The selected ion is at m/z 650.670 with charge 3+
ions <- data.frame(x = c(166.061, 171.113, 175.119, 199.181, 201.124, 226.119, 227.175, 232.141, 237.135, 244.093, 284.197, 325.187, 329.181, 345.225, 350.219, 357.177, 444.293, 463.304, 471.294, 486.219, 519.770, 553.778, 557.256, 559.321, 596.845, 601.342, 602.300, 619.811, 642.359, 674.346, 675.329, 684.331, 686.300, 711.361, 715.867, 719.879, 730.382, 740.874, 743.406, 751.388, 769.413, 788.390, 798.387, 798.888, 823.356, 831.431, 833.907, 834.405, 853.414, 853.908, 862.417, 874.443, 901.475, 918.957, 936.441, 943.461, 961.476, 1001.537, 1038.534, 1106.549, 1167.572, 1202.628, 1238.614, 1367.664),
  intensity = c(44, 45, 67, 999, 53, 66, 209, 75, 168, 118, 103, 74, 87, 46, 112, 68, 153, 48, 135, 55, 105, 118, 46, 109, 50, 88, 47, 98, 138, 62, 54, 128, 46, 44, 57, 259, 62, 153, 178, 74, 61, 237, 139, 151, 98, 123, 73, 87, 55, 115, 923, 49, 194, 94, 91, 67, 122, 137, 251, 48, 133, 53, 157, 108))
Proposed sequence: LIGADIEAEHLNDDVLGR - secure, 99%
Modifications: none; Formula: C83H136N24O30; Theoretical neutral mass: 1948.9854 Da; Protein match: IS1634-like element ISPlu4 family transposase (GPY51_00370, A0A6L9JH42); Residues: 78-95; Order taken from the database: none
Annotated peaks:
199.18 → a2
862.42 → y16²⁺
1038.53 → y9
788.39 → y7
227.18 → b2
901.48 → y8
1238.61 → y11
444.29 → y4
740.87 → y13²⁺
798.89 → y14²⁺ 13C
798.39 → y14²⁺
1167.57 → y10
684.33 → y12²⁺
244.09 → int(GAD)
853.91 → y16-NH3²⁺
559.32 → y5
1367.66 → y12
519.77 → y9²⁺
284.20 → b3
619.81 → y11²⁺
918.96 → y17²⁺
834.41 → y15²⁺ 13C
232.14 → y2
833.91 → y15²⁺
357.18 → int(IGAD)
175.12 → y1
674.35 → y6
853.41 → y16-H2O²⁺
675.33 → y12-H2O²⁺
345.23 → y3
171.11 → int(IG)

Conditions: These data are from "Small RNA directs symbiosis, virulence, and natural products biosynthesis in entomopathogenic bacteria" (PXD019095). Species of origin: Photorhabdus laumondii. Digest: trypsin. Instrument = Q Exactive.